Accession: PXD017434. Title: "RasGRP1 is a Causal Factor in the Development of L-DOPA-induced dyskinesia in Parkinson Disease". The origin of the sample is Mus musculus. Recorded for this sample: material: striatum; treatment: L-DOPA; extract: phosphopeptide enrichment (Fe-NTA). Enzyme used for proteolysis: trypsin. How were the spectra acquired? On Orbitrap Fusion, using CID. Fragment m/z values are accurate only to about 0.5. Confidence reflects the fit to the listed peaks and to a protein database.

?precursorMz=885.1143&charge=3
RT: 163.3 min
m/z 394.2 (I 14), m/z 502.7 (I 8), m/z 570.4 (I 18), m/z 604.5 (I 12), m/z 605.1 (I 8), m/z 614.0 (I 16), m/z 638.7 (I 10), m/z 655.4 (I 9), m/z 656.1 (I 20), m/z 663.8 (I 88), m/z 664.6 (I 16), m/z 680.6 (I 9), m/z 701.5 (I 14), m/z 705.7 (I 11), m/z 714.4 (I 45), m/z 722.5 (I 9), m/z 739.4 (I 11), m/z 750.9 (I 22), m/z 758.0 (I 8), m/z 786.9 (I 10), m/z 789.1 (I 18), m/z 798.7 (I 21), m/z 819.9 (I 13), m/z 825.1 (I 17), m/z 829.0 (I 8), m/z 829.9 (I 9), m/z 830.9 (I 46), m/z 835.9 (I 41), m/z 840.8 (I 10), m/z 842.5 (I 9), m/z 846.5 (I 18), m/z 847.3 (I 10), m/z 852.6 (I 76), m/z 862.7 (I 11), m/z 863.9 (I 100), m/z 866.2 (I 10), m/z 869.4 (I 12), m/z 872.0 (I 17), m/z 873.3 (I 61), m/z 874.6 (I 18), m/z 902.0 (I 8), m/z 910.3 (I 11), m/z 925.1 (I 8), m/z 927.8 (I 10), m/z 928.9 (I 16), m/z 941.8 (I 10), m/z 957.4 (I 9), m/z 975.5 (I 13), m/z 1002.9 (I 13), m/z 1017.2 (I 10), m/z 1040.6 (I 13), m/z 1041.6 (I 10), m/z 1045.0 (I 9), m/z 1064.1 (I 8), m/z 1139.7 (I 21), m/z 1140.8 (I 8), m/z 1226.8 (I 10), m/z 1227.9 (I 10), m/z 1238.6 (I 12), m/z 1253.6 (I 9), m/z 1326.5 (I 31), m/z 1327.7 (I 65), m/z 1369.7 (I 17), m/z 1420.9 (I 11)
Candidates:
1. [TMT6plex]-LGSLTPEIVSTPSS[Phospho]PEEEDK[TMT6plex]: highly likely, 85%
2. [TMT6plex]-LGSLTPEIVSTPS[Phospho]SPEEEDK[TMT6plex]: less likely, 5%
The site of the modification is ambiguous.
Mods: a TMT 6/10/11-plex tag on the N-terminus, phosphorylation on S14 and a TMT 6/10/11-plex tag on K20
Chemical formula: C106[13C]8H188N23[15N]2O44P
Matched intensity: 48%
Cleavages seen: 7 of 19
Protein's organism: Mus musculus
Neutral mass: 2652.321 Da
Residues the ladder does not order: L1-T5, P6-E7, P12-S14, P15-K20
Fragment matches for the leading candidate:
m/z 394.2 (I 14) <?>, m/z 502.7 (I 8) <?>, m/z 570.4 (I 18) <?>, m/z 604.5 (I 12) <?>, m/z 605.1 (I 8) <?>, m/z 614.0 (I 16) <b10(2+)>, m/z 638.7 (I 10) <?>, m/z 655.4 (I 9) <?>, m/z 656.1 (I 20) <?>, m/z 663.8 (I 88) <y9(2+)>, m/z 664.6 (I 16) <?>, m/z 680.6 (I 9) <?>, m/z 701.5 (I 14) <b5>, m/z 705.7 (I 11) <?>, m/z 714.4 (I 45) <y10(2+)>, m/z 722.5 (I 9) <?>, m/z 739.4 (I 11) <?>, m/z 750.9 (I 22) <?>, m/z 758.0 (I 8) <y11(2+)>, m/z 786.9 (I 10) <?>, m/z 789.1 (I 18) <?>, m/z 798.7 (I 21) <b6 or y12-H2O(2+)>, m/z 819.9 (I 13) <?>, m/z 825.1 (I 17) <?>, m/z 829.0 (I 8) <?>, m/z 829.9 (I 9) <?>, m/z 830.9 (I 46) <b14-H2O(2+)>, m/z 835.9 (I 41) <?>, m/z 840.8 (I 10) <?>, m/z 842.5 (I 9) <?>, m/z 846.5 (I 18) <?>, m/z 847.3 (I 10) <?>, m/z 852.6 (I 76) <prec-H3PO4(3+)>, m/z 862.7 (I 11) <?>, m/z 863.9 (I 100) <y13(2+)>, m/z 866.2 (I 10) <?>, m/z 869.4 (I 12) <?>, m/z 872.0 (I 17) <?>, m/z 873.3 (I 61) <?>, m/z 874.6 (I 18) <?>, m/z 902.0 (I 8) <?>, m/z 910.3 (I 11) <?>, m/z 925.1 (I 8) <?>, m/z 927.8 (I 10) <?>, m/z 928.9 (I 16) <?>, m/z 941.8 (I 10) <?>, m/z 957.4 (I 9) <y6-H2O>, m/z 975.5 (I 13) <y6>, m/z 1002.9 (I 13) <?>, m/z 1017.2 (I 10) <?>, m/z 1040.6 (I 13) <b8>, m/z 1041.6 (I 10) <b8+i>, m/z 1045.0 (I 9) <?>, m/z 1064.1 (I 8) <?>, m/z 1139.7 (I 21) <b9 or b19(2+)>, m/z 1140.8 (I 8) <?>, m/z 1226.8 (I 10) <b10>, m/z 1227.9 (I 10) <?>, m/z 1238.6 (I 12) <?>, m/z 1253.6 (I 9) <?>, m/z 1326.5 (I 31) <y9>, m/z 1327.7 (I 65) <b11>, m/z 1369.7 (I 17) <?>, m/z 1420.9 (I 11) <?>